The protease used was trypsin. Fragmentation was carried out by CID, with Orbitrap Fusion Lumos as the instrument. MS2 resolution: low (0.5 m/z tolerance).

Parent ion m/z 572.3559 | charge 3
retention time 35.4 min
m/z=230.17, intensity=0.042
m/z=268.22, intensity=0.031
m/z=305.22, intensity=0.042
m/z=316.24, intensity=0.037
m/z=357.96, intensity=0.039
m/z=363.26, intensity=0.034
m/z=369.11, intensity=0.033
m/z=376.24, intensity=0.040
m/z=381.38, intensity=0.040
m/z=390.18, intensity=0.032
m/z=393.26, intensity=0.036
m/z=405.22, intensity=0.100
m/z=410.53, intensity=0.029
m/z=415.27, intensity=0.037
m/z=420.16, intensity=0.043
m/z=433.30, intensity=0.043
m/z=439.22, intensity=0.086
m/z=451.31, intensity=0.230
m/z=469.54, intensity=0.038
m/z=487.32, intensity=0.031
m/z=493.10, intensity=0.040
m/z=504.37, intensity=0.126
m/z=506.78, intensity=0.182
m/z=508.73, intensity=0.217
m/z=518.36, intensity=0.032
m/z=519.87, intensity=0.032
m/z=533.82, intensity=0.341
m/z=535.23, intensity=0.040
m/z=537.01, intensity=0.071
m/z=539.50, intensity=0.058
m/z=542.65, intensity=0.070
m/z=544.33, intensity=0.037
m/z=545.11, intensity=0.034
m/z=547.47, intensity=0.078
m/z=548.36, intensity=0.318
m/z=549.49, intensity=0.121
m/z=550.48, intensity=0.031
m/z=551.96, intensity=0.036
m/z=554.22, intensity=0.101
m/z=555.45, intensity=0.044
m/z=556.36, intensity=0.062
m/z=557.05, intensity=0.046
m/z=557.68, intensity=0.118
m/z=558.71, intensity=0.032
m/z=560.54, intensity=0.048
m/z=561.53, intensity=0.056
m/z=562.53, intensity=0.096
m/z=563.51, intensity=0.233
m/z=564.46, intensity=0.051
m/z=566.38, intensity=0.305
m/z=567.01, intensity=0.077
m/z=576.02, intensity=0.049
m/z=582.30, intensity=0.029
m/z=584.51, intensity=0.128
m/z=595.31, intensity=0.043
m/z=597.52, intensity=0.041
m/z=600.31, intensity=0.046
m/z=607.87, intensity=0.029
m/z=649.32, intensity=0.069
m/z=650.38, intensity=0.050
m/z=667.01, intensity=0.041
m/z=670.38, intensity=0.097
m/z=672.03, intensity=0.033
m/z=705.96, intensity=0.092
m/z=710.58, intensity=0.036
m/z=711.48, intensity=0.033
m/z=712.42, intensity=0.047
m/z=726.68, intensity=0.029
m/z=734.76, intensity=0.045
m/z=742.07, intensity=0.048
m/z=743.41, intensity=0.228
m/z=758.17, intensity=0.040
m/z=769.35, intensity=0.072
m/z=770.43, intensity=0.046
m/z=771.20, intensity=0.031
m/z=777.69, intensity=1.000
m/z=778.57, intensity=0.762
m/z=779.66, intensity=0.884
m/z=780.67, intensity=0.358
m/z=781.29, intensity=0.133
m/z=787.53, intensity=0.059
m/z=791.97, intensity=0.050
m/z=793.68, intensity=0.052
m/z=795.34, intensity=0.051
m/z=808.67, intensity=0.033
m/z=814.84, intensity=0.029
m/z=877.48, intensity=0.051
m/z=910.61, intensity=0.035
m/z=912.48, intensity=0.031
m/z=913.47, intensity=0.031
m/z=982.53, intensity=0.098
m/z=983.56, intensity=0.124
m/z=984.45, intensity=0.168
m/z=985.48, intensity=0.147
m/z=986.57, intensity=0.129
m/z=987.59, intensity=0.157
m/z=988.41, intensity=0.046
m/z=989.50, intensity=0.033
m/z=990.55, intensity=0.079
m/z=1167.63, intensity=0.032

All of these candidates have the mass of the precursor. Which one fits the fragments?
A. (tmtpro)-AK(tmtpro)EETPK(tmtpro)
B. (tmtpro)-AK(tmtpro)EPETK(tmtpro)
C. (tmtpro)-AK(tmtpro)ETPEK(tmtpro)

Result: A, (tmtpro)-AK(tmtpro)EETPK(tmtpro). b and y ions matched in the spectrum: 13 for A, 10 for B and 9 for C.

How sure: almost certain
Peak assignments:
376.24,b(1)
405.22,b(2)++
451.31,y(1)
533.82,b(4)++
548.36,y(2)
549.49,y(2) isotope
566.38,precursor-H2O+++
584.51,b(5)++
649.32,y(3)
670.38,y(6)++
808.67,b(2)
1167.63,b(5)